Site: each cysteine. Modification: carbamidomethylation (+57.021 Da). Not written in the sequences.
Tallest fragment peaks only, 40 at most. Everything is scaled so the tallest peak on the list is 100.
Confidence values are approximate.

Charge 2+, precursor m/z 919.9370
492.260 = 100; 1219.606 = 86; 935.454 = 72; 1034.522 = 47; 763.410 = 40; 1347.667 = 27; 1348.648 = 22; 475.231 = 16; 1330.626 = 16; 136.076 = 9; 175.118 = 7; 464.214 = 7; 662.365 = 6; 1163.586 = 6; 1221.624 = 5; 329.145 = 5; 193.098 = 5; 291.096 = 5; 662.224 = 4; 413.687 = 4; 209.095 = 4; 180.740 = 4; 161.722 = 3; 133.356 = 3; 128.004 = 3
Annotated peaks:
175.12,y1 +R
492.26,y4 +PGY
662.37,y6 +GI
763.41,y7 +T
935.45,y9 +GD
1034.52,y10 +V
1219.61,y12 +GQ
1347.67,y13 +Q
329.15,b4
475.23,y4-NH3
1330.63,y13-NH3
136.08,immonium Y
First choice: GDVGYQGQVGDTGIPGYR [very high, 99%]
Modifications: none
Precursor mass error: -0.0 ppm
Matched intensity: 85%
Bond coverage: 9 of 17
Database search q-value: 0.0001
Species: Trichoplusia ni
Precursor neutral mass: 1837.859 Da
Residues whose order the peaks leave open: G1-G4, G7-Q8, G10-D11, G13-I14, P15-Y17

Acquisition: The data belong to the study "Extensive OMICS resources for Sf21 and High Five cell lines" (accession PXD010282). Organisms in this study: Spodoptera frugiperda and Trichoplusia ni. Sample details: strain: High Five; material: cells; extract: tryptic peptides, high pH reversed-phase prefractionated; method: MaxQuant Andromeda peak list, HCD FTMS. The digesting enzyme was trypsin. Charge deconvolution was applied to those fragments whose charge was readable.